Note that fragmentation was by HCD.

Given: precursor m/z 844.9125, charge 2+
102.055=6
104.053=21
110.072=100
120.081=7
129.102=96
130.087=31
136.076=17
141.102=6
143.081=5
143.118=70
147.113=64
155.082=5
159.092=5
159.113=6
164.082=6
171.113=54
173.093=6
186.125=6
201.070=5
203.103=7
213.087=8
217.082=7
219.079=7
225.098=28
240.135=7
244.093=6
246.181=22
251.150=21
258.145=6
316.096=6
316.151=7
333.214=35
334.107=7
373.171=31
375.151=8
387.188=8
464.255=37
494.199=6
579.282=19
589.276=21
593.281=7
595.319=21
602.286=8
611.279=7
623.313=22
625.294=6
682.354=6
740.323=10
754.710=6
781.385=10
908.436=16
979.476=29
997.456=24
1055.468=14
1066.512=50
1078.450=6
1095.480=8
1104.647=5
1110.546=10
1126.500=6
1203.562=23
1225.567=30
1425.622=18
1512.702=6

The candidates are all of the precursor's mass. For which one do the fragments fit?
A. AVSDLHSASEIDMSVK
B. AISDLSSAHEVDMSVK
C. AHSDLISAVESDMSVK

The answer is A.

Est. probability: 0.99
Peaks accounted for:
ion	m/z
imm(E)	102.055
imm(M)	104.053
imm(H)	110.072
y1-18	129.102
y1-17	130.087
a2	143.118
y1	147.113
b2	171.113
int. MS-18	201.070
int. SE	217.082
int. MS	219.079
int. HS	225.098
b3-18	240.135
y2	246.181
int. LH	251.150
b3	258.145
int. DMS-18	316.096
int. SDL	316.151
y3	333.214
int. DMS	334.107
b4	373.171
int. SASE	375.151
y4	464.255
y5	579.282
y11-18^2	593.281
a6	595.319
y11^2	602.286
b6	623.313
b8	781.385
y8	908.436
y9	979.476
b10	997.456
y10	1066.512
b11	1110.546
y11	1203.562
b12	1225.567
b14-18	1425.622